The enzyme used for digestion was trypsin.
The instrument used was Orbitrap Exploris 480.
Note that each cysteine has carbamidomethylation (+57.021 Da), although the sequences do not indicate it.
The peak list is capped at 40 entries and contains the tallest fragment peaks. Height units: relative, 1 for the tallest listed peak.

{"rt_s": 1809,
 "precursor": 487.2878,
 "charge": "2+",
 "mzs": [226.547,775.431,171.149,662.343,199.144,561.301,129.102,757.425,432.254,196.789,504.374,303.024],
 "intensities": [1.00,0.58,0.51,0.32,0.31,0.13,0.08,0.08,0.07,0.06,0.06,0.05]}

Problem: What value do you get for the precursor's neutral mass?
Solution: 972.561 Da, found by subtracting 1.00728 from the m/z and multiplying the difference by 2.

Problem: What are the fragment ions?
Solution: y4 432.254 | y5 561.301 | y6 662.343 | y7 775.431 | b2 199.144 | y7-H2O 757.425 | a2 171.149

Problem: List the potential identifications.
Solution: VVLTEGTVR
Certainty: 99%

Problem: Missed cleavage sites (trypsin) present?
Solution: There are none.

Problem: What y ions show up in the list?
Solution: y4, y5, y6 and y7.

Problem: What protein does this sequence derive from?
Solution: Large ribosomal subunit protein uL4 (rplD, A0A832II17, Fervidobacterium pennivorans), residues 207 to 215; the same sequence is also encoded elsewhere (other genes: 1).